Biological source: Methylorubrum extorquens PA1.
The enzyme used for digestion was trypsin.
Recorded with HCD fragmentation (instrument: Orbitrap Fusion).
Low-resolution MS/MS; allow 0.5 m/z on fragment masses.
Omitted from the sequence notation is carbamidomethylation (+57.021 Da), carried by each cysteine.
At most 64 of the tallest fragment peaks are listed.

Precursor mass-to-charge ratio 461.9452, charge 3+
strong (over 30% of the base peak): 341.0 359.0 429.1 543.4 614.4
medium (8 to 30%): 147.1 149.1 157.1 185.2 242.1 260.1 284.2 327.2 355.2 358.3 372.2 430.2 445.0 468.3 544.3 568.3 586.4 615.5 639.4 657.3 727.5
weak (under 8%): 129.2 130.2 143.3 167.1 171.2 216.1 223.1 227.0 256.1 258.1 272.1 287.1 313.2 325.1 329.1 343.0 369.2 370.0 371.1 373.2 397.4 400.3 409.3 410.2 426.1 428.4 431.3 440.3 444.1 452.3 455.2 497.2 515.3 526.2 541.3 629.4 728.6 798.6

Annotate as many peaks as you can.
147.1 y1; 171.2 b2; 242.1 y2-H2O; 260.1 y2; 440.3 b5-H2O; 515.3 b6; 543.4 y5; 544.3 y5 iso1; 568.3 b7-H2O; 586.4 b7; 614.4 y6; 615.5 y6 iso1; 657.3 b8; 727.5 y7; 728.6 y7 iso1; 798.6 y8

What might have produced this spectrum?
LGEASGAALALGLLK 99%

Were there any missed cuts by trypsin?
Zero.

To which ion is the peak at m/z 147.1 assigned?
Peak at m/z 147.1, assigned y1: the last residue (K), charge 1+.

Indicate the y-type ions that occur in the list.
y1, y2, y5, y6, y7 and y8.

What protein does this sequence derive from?
Nicotinate-nucleotide--dimethylbenzimidazole phosphoribosyltransferase (cobU, A0A2N9AX16), residues 308 to 322; the same sequence is also encoded elsewhere (other genes: 1).